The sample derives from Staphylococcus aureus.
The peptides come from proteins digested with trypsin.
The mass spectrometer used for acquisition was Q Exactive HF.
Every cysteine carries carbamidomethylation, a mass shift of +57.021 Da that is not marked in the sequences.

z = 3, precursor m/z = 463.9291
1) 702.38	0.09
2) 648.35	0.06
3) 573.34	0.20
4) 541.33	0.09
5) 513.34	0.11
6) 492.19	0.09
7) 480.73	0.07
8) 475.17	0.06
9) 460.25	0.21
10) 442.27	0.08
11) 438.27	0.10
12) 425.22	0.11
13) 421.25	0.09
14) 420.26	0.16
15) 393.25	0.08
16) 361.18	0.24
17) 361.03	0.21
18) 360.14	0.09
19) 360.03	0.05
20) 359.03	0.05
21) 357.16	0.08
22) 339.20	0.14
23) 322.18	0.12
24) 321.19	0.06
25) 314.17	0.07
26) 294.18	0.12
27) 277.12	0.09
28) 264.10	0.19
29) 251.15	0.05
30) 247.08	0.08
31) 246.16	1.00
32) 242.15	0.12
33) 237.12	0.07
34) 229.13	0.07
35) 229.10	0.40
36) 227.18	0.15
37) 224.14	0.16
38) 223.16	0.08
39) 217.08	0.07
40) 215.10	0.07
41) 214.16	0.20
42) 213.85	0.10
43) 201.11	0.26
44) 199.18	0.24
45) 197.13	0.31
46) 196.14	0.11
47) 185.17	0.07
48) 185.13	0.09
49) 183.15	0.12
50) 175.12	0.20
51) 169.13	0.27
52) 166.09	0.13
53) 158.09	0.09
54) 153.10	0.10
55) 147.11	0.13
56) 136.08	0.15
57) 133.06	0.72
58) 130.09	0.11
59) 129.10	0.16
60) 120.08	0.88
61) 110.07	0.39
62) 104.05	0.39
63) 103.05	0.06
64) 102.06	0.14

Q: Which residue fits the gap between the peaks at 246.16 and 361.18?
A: They sit 115.02 apart, and that matches aspartate (D) (residue mass 115.03).

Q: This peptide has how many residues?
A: 12 amino acid residues.

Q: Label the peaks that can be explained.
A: imm(E) at 102.06 | imm(F) at 120.08 | y1-NH3 at 158.09 | y1 at 175.12 | y2-NH3 at 229.13 | y2 at 246.16 | internal-VDV at 314.17 | y3 at 361.18 | b4 at 442.27 | y4 at 460.25 | a5 at 513.34 | b5 at 541.33 | y5 at 573.34 | y6 at 702.38

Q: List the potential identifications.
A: KVDVVFELVDAR
Confidence: 99%

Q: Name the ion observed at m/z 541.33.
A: The signal at m/z 541.33 is annotated b5: the first 5 residues (KVDVV), charge 1+.

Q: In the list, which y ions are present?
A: y1, y2, y3, y4, y5 and y6.

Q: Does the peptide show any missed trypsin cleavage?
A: 1 in total, after K1.